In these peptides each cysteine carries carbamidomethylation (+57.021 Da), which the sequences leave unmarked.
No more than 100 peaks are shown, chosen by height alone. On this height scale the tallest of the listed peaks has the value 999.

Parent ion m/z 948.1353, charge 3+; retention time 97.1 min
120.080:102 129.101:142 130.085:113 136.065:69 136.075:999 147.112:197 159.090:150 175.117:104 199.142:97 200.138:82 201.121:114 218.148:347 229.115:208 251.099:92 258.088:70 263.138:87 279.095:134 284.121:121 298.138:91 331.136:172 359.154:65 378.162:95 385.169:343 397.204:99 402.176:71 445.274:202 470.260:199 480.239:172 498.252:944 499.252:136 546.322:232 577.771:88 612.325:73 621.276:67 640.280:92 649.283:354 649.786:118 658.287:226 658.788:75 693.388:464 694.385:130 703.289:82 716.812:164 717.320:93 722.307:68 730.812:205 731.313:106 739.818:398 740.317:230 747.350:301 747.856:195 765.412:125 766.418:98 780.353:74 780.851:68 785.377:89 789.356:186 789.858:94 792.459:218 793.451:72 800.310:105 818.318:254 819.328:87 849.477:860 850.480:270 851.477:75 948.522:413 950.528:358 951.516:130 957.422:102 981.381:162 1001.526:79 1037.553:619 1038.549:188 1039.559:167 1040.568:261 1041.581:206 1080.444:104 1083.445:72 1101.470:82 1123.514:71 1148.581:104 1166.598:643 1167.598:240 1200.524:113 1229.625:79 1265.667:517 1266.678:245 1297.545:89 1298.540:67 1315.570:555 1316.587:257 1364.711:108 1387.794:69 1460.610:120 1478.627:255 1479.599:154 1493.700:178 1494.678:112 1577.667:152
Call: TPADIPW(+3.99)GDSGVDYVVESTGVFTNIAK
Confidence in the match: fairly confident, 85%
Modifications: oxidation to kynurenine on W7
Monoisotopic mass: 2841.3709 Da
Precursor neutral mass: 2841.384 Da
Order not shown by the fragments: T1-D4, P6-W7, G8-D9, S10-G11, V12-D13, N24-I25
Fragment annotation:
147.112 → y1
218.148 → y2
445.274 → y4
546.322 → y5
693.388 → y6
792.459 → y7
849.477 → y8
950.528 → y9
1037.553 → y10
1166.598 → y11
1265.667 → y12
385.169 → b4
498.252 → b5
785.377 → b7
957.422 → b9
1101.470 → b11
1315.570 → b13
1478.627 → b14
129.101 → y1-H2O
130.085 → y1-NH3
200.138 → y2-H2O
201.121 → y2-NH3
1148.581 → y11-H2O
480.239 → b5-H2O
1297.545 → b13-H2O
1460.610 → b14-H2O
470.260 → a5
199.142 → int(VV)
229.115 → int(DI)
251.099 → int(DY-CO)
263.138 → int(YV)
279.095 → int(DY)
284.121 → int(PAD)
359.154 → int(DSGV)
378.162 → int(VDY)
397.204 → int(PADI)
120.080 → immonium F
136.075 → immonium Y
159.090 → immonium W
499.252 → b5 13C
850.480 → y8 13C
851.477 → y8 13C2
1038.549 → y10 13C
1039.559 → y10 13C2
1167.598 → y11 13C
1266.678 → y12 13C
1298.540 → b13-H2O 13C

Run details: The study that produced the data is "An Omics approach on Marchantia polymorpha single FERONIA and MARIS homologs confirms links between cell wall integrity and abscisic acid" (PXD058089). The sample is from Marchantia polymorpha. Sample details: run type: fraction series; material: thallus with rhizoids; pooled conditions: Tak-1, Tak-2, Mpfer-1, Mpmri-1; extract: strong cation exchange fractionation; fraction: SCX fraction 6. Protease: trypsin. Which instrument and fragmentation? Q Exactive Plus and HCD.